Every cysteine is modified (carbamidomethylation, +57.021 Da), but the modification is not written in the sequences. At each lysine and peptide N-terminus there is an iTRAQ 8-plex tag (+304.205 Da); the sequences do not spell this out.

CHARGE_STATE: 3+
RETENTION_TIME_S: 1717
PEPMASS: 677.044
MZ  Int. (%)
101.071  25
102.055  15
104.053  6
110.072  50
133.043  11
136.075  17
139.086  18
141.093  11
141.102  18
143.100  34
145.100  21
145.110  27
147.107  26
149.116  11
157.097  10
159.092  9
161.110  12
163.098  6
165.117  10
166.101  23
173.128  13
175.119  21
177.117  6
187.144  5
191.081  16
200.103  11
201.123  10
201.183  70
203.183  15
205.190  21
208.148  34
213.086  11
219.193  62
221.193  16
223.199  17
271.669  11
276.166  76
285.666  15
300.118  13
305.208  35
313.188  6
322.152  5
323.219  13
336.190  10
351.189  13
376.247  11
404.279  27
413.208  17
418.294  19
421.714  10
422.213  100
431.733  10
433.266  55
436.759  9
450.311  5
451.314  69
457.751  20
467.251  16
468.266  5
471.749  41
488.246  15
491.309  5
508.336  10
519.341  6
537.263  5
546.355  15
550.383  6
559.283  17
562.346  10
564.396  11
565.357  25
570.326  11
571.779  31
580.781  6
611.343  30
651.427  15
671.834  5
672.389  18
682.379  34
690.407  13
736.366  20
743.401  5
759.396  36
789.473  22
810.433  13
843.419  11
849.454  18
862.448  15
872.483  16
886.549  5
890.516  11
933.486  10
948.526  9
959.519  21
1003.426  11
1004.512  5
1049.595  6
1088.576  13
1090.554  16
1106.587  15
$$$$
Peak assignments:
ion	m/z
y1	451.314
y2	611.343
y3	682.379
y4	810.433
b1	433.266
b2	546.355
b4	690.407
b5	789.473
b6	890.516
b8	1106.587
b4-H2O	672.389
b8-H2O	1088.576
Q immonium	101.071
E immonium	102.055
C(cam) immonium	133.043
intact tag	305.208
Candidate: QIGSVTESIQACK
How sure: 0.50
Runners-up: QIGSVTESLQACK, probability 0.50

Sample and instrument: Protein cleavage by trypsin. Acquisition instrument: Q Exactive.